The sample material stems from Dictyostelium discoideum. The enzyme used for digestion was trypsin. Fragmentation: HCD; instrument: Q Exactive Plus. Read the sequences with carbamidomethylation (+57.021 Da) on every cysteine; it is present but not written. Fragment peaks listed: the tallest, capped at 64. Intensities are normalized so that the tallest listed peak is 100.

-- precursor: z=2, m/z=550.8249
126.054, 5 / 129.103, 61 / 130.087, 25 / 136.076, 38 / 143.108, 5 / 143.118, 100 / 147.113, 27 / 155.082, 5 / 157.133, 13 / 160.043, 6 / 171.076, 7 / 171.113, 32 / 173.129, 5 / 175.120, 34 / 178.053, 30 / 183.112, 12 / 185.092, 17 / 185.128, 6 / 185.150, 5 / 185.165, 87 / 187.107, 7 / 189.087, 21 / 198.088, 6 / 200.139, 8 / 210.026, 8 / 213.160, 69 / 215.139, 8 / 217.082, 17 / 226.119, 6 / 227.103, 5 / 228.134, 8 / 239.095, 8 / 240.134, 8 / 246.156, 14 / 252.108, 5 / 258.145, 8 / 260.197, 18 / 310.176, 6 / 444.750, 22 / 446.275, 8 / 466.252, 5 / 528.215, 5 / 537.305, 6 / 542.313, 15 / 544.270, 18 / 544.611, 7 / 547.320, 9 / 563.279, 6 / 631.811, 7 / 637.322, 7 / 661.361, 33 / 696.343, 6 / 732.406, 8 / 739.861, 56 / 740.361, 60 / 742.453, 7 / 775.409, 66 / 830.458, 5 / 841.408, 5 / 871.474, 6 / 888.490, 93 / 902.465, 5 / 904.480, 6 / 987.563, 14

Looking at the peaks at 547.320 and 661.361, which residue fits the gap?
A difference of 114.041 is observed; it matches asparagine (N), residue mass 114.043.

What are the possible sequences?
1. IVINNTSIAR: 0.99

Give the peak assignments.
888.490 y8; 185.165 a2; 213.160 b2; 775.409 y7; 175.120 y1; 661.361 y6; 444.750 y8++; 542.313 parent-NH3++; 246.156 y2; 987.563 y9; 547.320 y5; 446.275 y4; 871.474 y8-NH3; 537.305 b5-NH3

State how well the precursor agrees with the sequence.
The calculated value is m/z 550.8248, and the resulting error is +0.3 ppm.